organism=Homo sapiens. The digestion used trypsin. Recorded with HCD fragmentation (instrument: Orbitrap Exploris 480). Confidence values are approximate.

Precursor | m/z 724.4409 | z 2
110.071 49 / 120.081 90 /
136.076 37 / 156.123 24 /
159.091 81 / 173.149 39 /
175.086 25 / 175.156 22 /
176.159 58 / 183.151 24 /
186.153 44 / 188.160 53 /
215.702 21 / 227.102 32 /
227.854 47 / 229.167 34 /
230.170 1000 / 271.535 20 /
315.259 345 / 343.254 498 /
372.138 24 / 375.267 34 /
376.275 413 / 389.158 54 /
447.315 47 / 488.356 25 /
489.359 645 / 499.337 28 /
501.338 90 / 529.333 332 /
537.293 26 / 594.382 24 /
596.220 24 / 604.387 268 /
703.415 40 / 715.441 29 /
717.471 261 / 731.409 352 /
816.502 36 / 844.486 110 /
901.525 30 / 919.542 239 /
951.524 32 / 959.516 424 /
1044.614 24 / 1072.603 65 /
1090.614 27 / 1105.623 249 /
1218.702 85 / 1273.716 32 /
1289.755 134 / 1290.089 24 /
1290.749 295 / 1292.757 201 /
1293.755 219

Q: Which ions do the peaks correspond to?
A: 376.275 is y1 +K[+229.1629]; 489.359 is y2 +L; 604.387 is y3 +D; 717.471 is y4 +L; 919.542 is y5 +W[+15.9949]; 1105.623 is y6 +W; 343.254 is b1 +[+229.1629]-L; 529.333 is b2 +W; 731.409 is b3 +W[+15.9949]; 844.486 is b4 +L; 959.516 is b5 +D; 1072.603 is b6 +L; 315.259 is a1; 501.338 is a2; 703.415 is a3; 816.502 is a4; 1044.614 is a6; 389.158 is internal-WW[+15.9949]; 159.091 is imm. W; 230.170 is whole tag

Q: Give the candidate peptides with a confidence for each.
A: [+229.1629]-LWW[+15.9949]LDLK[+229.1629]
Assignment confidence: 90%
Alternatives: none

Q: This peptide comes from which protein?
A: Hemopexin (HPX, P02790), residues 380 to 386.

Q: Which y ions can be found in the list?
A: y1, y2, y3, y4, y5 and y6.